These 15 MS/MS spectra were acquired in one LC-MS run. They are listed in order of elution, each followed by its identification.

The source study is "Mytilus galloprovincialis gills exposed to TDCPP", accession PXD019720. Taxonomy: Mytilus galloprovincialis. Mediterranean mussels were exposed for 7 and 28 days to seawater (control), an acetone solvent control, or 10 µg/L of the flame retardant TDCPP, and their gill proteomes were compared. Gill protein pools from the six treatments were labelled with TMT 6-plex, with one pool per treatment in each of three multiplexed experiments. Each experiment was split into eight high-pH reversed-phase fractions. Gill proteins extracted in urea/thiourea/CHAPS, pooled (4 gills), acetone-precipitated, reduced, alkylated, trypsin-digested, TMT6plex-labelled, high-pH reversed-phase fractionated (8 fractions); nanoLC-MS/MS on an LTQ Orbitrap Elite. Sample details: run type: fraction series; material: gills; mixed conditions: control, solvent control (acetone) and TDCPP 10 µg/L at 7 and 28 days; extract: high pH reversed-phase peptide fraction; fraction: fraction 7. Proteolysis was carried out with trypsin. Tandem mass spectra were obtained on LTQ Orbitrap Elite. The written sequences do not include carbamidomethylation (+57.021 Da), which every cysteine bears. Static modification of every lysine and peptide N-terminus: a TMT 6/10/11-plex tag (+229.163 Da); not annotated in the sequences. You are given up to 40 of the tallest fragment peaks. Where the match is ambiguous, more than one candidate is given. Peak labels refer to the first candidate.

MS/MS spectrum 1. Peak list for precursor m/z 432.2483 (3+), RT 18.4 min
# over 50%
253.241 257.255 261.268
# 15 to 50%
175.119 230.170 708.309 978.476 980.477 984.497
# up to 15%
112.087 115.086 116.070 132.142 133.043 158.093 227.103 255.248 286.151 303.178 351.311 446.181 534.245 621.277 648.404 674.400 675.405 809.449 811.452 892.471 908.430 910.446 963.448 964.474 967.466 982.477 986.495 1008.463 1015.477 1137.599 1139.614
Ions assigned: 175.119 y1, 303.178 y2, 534.245 y4, 621.277 y5, 708.309 y6, 158.093 y1-NH3, 286.151 y2-NH3, 446.181 y3-NH3, 112.087 immonium R-NH3, 133.043 immonium C(cam), 230.170 intact tag
ID: KSSACQR [fairly confident, 90%]

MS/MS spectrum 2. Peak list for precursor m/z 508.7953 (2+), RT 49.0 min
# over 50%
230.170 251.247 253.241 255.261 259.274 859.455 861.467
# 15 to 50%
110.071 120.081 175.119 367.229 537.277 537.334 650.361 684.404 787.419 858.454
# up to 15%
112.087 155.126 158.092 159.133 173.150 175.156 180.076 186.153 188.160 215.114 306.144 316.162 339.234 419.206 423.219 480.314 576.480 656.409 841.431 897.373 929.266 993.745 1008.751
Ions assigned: 175.119 y1, 537.277 y5, 650.361 y6, 367.229 b1, 480.314 b2, 537.334 b3, 684.404 b4, 158.092 y1-NH3, 215.114 y2-NH3, 316.162 y3-NH3, 339.234 a1, 656.409 a4, 306.144 internal GFT, 110.071 immonium H, 112.087 immonium R-NH3, 120.081 immonium F, 230.170 intact tag
ID: HLGFTGR [confident, 99%]

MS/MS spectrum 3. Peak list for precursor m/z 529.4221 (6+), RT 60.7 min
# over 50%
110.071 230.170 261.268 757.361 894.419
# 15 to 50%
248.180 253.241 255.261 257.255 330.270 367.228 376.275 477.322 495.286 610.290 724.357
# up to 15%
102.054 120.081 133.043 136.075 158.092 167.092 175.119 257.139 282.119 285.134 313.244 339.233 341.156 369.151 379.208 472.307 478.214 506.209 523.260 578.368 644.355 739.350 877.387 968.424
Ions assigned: 175.119 y1, 379.208 y3, 523.260 y5, 610.290 y6, 757.361 y7, 894.419 y8, 367.228 b1, 495.286 b2, 724.357 b4, 968.424 b6, 158.092 y1-NH3, 739.350 y7-H2O, 877.387 y8-NH3, 339.233 a1, 257.139 internal HF-CO, 282.119 internal SGH, 285.134 internal HF, 369.151 internal SSGH, 472.307 internal NK, 644.355 internal GDNK, 102.054 immonium E, 110.071 immonium H, 120.081 immonium F, 230.170 intact tag
ID: HQDNEDGDNKNALSSGHHFSGSFGR [fairly confident, 90%]

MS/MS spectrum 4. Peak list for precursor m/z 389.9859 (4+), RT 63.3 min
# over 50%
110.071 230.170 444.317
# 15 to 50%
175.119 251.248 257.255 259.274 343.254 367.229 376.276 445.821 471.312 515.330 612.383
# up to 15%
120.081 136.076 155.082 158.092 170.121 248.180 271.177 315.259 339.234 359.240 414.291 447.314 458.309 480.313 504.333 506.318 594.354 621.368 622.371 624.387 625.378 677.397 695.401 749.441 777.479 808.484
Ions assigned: 175.119 y1, 359.240 y3, 458.309 y4, 515.330 y5, 612.383 y6, 749.441 y7, 367.229 b1, 480.313 b2, 594.354 b3, 695.401 b4, 808.484 b5, 158.092 y1-NH3, 271.177 y2-NH3, 677.397 b4-H2O, 339.234 a1, 155.082 internal PG, 110.071 immonium H, 230.170 intact tag
ID: HINTIHPGVALR [confident, 99%]

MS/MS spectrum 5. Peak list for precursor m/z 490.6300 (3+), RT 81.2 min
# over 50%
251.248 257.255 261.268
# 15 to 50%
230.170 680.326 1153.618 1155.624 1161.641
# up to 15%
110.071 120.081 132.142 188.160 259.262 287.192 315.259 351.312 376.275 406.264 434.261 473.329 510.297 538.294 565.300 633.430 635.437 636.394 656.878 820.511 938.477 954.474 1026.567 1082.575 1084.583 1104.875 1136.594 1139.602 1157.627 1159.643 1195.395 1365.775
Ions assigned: 376.275 y1, 287.192 b1, 434.261 b2, 565.300 b3, 680.326 b4, 510.297 y5-NH3^2, 406.264 a2, 120.081 immonium F, 230.170 intact tag
ID: GFMDGKK [fairly confident, 90%]

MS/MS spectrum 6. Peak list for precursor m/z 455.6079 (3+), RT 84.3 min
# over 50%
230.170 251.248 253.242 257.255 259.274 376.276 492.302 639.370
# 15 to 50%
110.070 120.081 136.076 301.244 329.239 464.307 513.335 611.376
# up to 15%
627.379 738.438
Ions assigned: 376.276 y1, 513.335 y2, 627.379 y3, 329.239 b1, 492.302 b2, 639.370 b3, 738.438 b4, 301.244 a1, 464.307 a2, 611.376 a3, 110.070 immonium H, 120.081 immonium F, 136.076 immonium Y, 230.170 intact tag
ID: VYFVNHK [confident, 99%]

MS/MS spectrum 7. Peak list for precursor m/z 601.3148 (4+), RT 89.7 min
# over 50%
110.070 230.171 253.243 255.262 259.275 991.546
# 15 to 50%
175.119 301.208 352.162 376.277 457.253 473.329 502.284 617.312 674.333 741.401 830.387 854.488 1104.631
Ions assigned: 175.119 y1, 457.253 y5, 741.401 y8, 854.488 y9, 991.546 y10, 1104.631 y11, 301.208 b1, 502.284 b3, 617.312 b4, 674.333 b5, 830.387 b7-H2O, 352.162 internal DVH, 110.070 immonium H, 230.171 intact tag
ID: ASNDGSSVDVHIHLGQVGGPAR [fairly confident, 90%]

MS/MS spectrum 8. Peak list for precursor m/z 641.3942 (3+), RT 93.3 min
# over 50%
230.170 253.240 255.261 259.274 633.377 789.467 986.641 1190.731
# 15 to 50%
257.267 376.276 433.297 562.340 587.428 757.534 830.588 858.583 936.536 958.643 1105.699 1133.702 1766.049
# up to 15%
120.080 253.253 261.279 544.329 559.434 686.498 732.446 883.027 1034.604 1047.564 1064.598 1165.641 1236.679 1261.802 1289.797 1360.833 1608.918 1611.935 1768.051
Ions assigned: 376.276 y1, 433.297 y2, 562.340 y3, 633.377 y4, 732.446 y5, 789.467 y6, 936.536 y7, 1064.598 y8, 1165.641 y9, 1236.679 y10, 587.428 b1, 686.498 b2, 757.534 b3, 858.583 b4, 986.641 b5, 1133.702 b6, 1190.731 b7, 1289.797 b8, 1360.833 b9, 544.329 y3-H2O, 1047.564 y8-NH3, 559.434 a1, 830.588 a4, 958.643 a5, 1261.802 a8, 120.080 immonium F, 230.170 intact tag
ID: KVATQFGVAEGK [confident, 99%]

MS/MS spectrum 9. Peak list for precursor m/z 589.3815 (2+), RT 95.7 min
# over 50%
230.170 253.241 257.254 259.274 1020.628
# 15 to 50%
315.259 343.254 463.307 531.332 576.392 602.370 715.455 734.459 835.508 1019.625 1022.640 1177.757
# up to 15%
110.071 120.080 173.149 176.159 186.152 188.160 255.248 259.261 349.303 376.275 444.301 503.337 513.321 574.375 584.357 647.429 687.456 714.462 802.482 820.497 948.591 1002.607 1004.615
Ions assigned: 376.275 y1, 463.307 y2, 576.392 y3, 647.429 y4, 734.459 y5, 835.508 y6, 343.254 b1, 444.301 b2, 531.332 b3, 602.370 b4, 715.455 b5, 802.482 b6, 513.321 b3-H2O, 584.357 b4-H2O, 315.259 a1, 503.337 a3, 574.375 a4, 687.456 a5, 1177.757 p, 230.170 intact tag
ID: LTSAISK [confident, 99%]

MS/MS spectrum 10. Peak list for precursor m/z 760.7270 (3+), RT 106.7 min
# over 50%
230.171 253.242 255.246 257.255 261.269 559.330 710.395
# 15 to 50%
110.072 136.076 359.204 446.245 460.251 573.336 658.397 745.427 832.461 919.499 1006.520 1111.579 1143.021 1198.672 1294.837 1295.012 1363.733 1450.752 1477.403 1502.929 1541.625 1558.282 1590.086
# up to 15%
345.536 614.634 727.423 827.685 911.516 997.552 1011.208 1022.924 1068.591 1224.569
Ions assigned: 359.204 y3, 460.251 y4, 573.336 y5, 710.395 y6, 997.552 y9, 1111.579 y10, 446.245 b2, 559.330 b3, 658.397 b4, 745.427 b5, 832.461 b6, 919.499 b7, 1006.520 b8, 727.423 b5-H2O, 110.072 immonium H, 136.076 immonium Y, 230.171 intact tag
ID: TDLVSSSSYNSTVHLTPSR [confident, 99%]

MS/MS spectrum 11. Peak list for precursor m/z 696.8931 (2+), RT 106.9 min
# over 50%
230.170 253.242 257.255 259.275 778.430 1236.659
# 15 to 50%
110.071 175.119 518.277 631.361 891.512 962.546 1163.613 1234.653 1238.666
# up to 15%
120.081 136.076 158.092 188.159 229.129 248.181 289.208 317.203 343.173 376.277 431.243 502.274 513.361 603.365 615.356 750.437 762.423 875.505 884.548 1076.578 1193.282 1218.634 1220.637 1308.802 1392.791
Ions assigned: 175.119 y1, 502.274 y5, 615.356 y6, 762.423 y7, 875.505 y8, 1076.578 y10, 317.203 b1, 431.243 b2, 518.277 b3, 631.361 b4, 778.430 b5, 891.512 b6, 962.546 b7, 158.092 y1-NH3, 229.129 y2-NH3, 343.173 y3-NH3, 289.208 a1, 603.365 a4, 750.437 a5, 120.081 immonium F, 230.170 intact tag
ID: SNSLFLAANAR [confident, 99%]

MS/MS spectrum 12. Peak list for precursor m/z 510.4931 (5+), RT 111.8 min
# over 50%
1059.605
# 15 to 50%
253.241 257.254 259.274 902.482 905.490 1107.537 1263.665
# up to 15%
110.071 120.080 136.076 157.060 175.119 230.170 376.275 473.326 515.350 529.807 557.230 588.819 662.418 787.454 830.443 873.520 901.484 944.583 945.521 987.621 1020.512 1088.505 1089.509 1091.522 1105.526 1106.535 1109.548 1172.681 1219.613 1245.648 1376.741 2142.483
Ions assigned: 175.119 y1, 873.520 y5, 588.819 y8^2, 1263.665 y9, 1376.741 y10, 944.583 b4, 1059.605 b5, 1172.681 b6, 515.350 y2-NH3, 662.418 y3-NH3, 1245.648 y9-H2O, 110.071 immonium H, 120.080 immonium F, 230.170 intact tag
ID: KLEDDIISDTSGHFKR [fairly confident, 90%]

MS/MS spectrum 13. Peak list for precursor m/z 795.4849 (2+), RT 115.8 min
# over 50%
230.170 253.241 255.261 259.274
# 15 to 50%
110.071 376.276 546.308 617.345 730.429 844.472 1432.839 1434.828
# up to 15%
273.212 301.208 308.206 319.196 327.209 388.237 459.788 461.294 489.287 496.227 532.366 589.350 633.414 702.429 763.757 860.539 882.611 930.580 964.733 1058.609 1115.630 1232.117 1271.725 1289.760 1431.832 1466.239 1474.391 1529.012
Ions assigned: 376.276 y1, 532.366 y3, 633.414 y4, 860.539 y6, 1289.760 y11, 301.208 b1, 388.237 b2, 489.287 b3, 546.308 b4, 617.345 b5, 730.429 b6, 844.472 b7, 1058.609 b9, 1115.630 b10, 273.212 a1, 461.294 a3, 589.350 a5, 230.170 intact tag
ID: ASTGALNLTGVK [confident, 99%]

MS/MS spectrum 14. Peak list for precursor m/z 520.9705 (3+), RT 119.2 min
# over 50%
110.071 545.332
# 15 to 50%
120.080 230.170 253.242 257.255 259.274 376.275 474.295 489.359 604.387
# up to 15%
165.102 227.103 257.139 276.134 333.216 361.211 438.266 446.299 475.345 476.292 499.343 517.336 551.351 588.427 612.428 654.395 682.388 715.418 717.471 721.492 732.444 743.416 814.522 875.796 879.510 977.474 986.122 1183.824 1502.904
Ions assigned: 376.275 y1, 489.359 y2, 604.387 y3, 732.444 y4, 879.510 y5, 361.211 b1, 474.295 b2, 545.332 b3, 682.388 b4, 715.418 y4-NH3, 333.216 a1, 446.299 a2, 517.336 a3, 654.395 a4, 276.134 internal FQ, 110.071 immonium H, 120.080 immonium F, 230.170 intact tag
ID: MLAHFQDLK [confident, 99%]
Apparently also in the isolation window: IGVLHPEVLK (3+, m/z 521.67): 499.343 b3, 588.427 y3, 612.428 b4, 717.471 y4, 814.522 y5

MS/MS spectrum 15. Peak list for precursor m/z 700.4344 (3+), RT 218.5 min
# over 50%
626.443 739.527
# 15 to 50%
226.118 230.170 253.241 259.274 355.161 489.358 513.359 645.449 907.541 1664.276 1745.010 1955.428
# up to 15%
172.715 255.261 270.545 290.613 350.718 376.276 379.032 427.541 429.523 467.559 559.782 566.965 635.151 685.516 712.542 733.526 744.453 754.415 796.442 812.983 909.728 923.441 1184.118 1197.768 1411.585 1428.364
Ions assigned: 376.276 y1, 489.358 y2, 645.449 y4, 907.541 y6, 513.359 b3, 626.443 b4, 739.527 b5, 226.118 internal PQ, 355.161 internal PQE, 230.170 intact tag
ID: GLILLPQEVDFGVLK [confident, 99%]